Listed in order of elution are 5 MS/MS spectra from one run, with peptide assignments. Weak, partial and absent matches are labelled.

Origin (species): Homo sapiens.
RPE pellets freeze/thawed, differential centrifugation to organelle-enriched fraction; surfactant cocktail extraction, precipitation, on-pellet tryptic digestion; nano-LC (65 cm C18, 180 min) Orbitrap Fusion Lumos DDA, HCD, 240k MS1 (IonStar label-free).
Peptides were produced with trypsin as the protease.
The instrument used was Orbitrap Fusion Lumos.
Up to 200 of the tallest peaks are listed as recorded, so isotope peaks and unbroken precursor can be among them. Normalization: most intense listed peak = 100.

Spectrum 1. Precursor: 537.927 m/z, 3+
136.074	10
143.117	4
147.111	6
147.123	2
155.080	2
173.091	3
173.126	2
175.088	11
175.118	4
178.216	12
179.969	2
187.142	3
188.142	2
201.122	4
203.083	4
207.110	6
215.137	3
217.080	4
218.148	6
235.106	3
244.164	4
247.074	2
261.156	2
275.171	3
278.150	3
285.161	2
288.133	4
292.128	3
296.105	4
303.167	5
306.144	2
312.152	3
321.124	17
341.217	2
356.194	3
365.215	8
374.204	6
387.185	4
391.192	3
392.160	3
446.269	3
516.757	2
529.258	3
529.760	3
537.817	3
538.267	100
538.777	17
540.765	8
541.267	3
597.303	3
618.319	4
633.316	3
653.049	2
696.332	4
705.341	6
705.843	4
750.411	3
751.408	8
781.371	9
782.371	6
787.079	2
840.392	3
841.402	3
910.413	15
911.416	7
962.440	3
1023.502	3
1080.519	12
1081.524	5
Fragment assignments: 175.118 [y1+ +R] | 446.269 [y3+ +KE[Methyl]] | 618.319 [y5+ +GD] | 781.371 [y6+ +Y] | 391.192 [y6++] | 910.413 [y7+ +E] | 1023.502 [y8+ +I] | 1080.519 [y9+ +G] | 540.765 [y9++] | 597.303 [y10++ +L] | 705.341 [y12++ +DT] | 203.083 [b2+ +AM] | 696.332 [y12-H2O++] | 175.088 [a2+] | 387.185 [internal-DKE[Methyl]] | 136.074 [immonium Y] | 541.267 [y9++ isotope] | 705.843 [y12++ isotope] | 782.371 [y6+ isotope] | 911.416 [y7+ isotope] | 1081.524 [y9+ isotope]
Likeliest peptide: AMDTLGIEYGDKE[Methyl]R
Match confidence: 75%
Other candidates: AMDTLGIEYGDK[Methyl]ER - 10%

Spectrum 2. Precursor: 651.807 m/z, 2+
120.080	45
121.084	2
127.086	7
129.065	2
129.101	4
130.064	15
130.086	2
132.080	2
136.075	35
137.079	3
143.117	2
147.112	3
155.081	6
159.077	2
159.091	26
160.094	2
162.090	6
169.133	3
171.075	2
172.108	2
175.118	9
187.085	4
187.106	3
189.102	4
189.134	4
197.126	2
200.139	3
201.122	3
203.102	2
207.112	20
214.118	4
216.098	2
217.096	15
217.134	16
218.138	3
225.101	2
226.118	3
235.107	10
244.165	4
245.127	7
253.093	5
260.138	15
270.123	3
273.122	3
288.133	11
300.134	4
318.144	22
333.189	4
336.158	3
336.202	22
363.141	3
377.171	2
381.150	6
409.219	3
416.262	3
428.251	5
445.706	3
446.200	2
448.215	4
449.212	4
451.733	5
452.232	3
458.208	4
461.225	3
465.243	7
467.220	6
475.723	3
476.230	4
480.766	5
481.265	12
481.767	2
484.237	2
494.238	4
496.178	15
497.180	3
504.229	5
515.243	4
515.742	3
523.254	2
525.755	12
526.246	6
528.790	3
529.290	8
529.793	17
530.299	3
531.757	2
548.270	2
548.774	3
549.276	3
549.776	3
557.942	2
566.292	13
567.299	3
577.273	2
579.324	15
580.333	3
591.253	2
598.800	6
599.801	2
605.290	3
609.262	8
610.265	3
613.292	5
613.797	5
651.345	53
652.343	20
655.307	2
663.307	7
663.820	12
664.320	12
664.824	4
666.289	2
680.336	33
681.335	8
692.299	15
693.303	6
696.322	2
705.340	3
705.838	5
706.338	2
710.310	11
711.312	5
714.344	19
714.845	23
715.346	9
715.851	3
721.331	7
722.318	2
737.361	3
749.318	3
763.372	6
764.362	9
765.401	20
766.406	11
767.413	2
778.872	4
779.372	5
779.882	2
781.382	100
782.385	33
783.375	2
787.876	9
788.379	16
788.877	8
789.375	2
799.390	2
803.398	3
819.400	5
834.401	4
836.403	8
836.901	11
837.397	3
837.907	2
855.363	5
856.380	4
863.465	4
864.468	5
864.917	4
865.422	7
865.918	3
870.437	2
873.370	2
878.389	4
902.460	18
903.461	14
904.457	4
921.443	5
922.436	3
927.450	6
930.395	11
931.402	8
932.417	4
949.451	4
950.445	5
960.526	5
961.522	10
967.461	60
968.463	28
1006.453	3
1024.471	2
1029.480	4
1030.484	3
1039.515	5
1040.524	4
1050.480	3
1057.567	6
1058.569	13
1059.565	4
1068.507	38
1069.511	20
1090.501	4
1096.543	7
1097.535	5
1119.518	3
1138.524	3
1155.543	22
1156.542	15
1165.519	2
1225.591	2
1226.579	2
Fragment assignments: 189.134 [y1+ +R[Methyl]] | 336.202 [y2+ +F] | 465.243 [y3+ +E] | 566.292 [y4+ +T] | 680.336 [y5+ +N] | 781.382 [y6+ +T] | 967.461 [y7+ +W] | 484.237 [y7++] | 1068.507 [y8+ +T] | 1155.543 [y9+ +S] | 235.107 [b2+ +FS] | 336.158 [b3+ +T] | 172.108 [y1-NH3+] | 448.215 [y3-NH3+] | 663.307 [y5-NH3+] | 763.372 [y6-H2O+] | 764.362 [y6-NH3+] | 949.451 [y7-H2O+] | 475.723 [y7-NH3++] | 525.755 [y8-H2O++] | 526.246 [y8-NH3++] | 217.096 [b2-H2O+] | 318.144 [b3-H2O+] | 207.112 [a2+] | 216.098 [internal-TN] | 260.138 [internal-TW-CO] | 270.123 [internal-TW-H2O] | 288.133 [internal-TW] | 120.080 [immonium F] | 159.091 [immonium W] | 121.084 [immonium F isotope] | 160.094 [immonium W isotope] | 567.299 [y4+ isotope] | 681.335 [y5+ isotope] | 782.385 [y6+ isotope] | 968.463 [y7+ isotope] | 1069.511 [y8+ isotope] | 1156.542 [y9+ isotope]
Likeliest peptide: FSTWTNTEFR[Methyl]
Match confidence: 65%
Other candidates: FSTWTNTE[Methyl]FR - 20%

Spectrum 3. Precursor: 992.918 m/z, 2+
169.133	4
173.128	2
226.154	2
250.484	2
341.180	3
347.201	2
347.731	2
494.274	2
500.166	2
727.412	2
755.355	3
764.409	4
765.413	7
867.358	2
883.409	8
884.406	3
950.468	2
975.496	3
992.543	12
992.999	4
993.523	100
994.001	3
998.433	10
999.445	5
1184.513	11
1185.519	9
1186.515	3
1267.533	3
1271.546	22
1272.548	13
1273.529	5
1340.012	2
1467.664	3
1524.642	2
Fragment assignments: 347.201 [y3+ +SAR[Methyl]] | 494.274 [y4+ +F] | 755.355 [y6+ +TC[Carbamidomethyl]] | 883.409 [y7+ +Q] | 998.433 [y8+ +D] | 1184.513 [y9+ +W] | 1271.546 [y10+ +S] | 1467.664 [y12+ +PV] | 500.166 [b5-H2O+] | 341.180 [internal-GPVS] | 884.406 [y7+ isotope] | 999.445 [y8+ isotope] | 1185.519 [y9+ isotope] | 1186.515 [y9+ 2nd isotope] | 1272.548 [y10+ isotope]
Likeliest peptide: ESEDGPVSWDQTC[Carbamidomethyl]FSAR[Methyl]
Match confidence: 85%

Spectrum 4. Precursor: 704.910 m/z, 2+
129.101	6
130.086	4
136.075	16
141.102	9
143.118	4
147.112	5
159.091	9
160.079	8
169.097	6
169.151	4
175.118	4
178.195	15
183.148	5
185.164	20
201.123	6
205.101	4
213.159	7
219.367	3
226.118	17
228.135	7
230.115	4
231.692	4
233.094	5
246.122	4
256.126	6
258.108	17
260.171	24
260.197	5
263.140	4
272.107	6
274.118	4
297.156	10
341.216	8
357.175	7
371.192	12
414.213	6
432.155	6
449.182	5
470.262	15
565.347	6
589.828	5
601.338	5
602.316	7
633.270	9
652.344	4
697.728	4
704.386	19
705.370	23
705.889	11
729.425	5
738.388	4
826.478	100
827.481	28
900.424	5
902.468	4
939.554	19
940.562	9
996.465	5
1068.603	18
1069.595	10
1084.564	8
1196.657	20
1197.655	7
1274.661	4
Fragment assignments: 260.171 [y2+ +AR[Methyl]] | 729.425 [y6+] | 826.478 [y7+ +P] | 939.554 [y8+ +L] | 1068.603 [y9+ +E] | 1196.657 [y10+ +Q] | 213.159 [b2+ +IV] | 341.216 [b3+ +Q] | 470.262 [b4+ +E] | 589.828 [y10-H2O++] | 185.164 [a2+] | 226.118 [internal-PQ] | 228.135 [internal-VQ] | 230.115 [internal-QE-CO] | 258.108 [internal-QE] | 357.175 [internal-VQE] | 371.192 [internal-QEL] | 827.481 [y7+ isotope] | 940.562 [y8+ isotope] | 1197.655 [y10+ isotope]
Likeliest peptide: IVQELPQLLDAR[Methyl]
Match confidence: 65%
Other candidates: IVQELPQLLD[Methyl]AR - 10%

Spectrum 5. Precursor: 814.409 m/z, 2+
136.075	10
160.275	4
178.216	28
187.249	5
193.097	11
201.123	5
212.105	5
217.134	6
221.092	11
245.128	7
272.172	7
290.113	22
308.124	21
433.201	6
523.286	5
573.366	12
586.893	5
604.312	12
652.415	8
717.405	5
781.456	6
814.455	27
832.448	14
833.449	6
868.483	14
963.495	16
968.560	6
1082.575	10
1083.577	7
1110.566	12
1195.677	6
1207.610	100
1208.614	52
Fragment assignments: 573.366 [y5+] | 832.448 [y8+ +GSD] | 963.495 [y9+ +M] | 1110.566 [y10+ +F] | 1207.610 [y11+ +P] | 604.312 [y11++] | 221.092 [b2+ +GY] | 308.124 [b3+ +S] | 290.113 [b3-H2O+] | 193.097 [a2+] | 201.123 [internal-SI] | 217.134 [internal-PF-CO] | 245.128 [internal-PF] | 136.075 [immonium Y] | 833.449 [y8+ isotope] | 1208.614 [y11+ isotope]
Likeliest peptide: GYSIPFMGSDVSVVR[Methyl]
Match confidence: 65%
Other candidates: GYSIPFMGSD[Methyl]VSVVR - 15%